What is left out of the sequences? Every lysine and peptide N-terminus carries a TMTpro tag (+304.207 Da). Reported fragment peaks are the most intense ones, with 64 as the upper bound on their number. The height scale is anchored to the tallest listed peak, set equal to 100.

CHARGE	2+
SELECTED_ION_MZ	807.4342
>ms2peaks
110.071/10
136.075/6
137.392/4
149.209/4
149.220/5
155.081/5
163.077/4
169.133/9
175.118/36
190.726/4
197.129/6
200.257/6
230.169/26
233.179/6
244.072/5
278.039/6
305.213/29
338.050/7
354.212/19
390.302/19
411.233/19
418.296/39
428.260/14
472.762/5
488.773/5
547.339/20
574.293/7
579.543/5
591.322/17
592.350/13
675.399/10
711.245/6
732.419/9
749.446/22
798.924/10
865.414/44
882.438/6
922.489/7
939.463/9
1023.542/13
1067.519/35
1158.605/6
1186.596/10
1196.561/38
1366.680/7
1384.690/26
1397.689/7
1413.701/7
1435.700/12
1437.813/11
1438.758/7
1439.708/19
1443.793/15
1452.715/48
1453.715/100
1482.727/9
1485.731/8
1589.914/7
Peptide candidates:
* IEQGW[+3.9949]TYGPVR (90%)
Monoisotopic mass: 1612.8534 Da
Error: +0.3 ppm
Share of listed intensity explained: 51%
Bond coverage: 8 of 10
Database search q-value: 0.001
From protein: Ryanodine receptor 1 (Ryr1, E9PZQ0)
Species: Mus musculus
Annotated peaks:
136.075: imm. Y
155.081: GP internal
169.133: PV-28 internal
175.118: y(1)
197.129: PV internal
305.213: tag ion
354.212: y(3)-17
390.302: a(1)
411.233: y(4)-17
418.296: b(1)
428.260: y(4)
547.339: b(2)
574.293: y(5)-17
591.322: y(5)
675.399: b(3)
732.419: b(4)
798.924: p-17^2+
865.414: y(7)-17
882.438: y(7)
922.489: b(5)
939.463: y(8)
1023.542: b(6)
1067.519: y(9)
1158.605: a(7)
1186.596: b(7)
1196.561: y(10)

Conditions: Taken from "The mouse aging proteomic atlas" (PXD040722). Taxonomy: Mus musculus. Experimental condition: strain: C57BL/6J; genotype: wild type; mixed in run: ages 6, 15, 24 and 30 months. Protein cleavage by trypsin. Instrument = Orbitrap Fusion Lumos.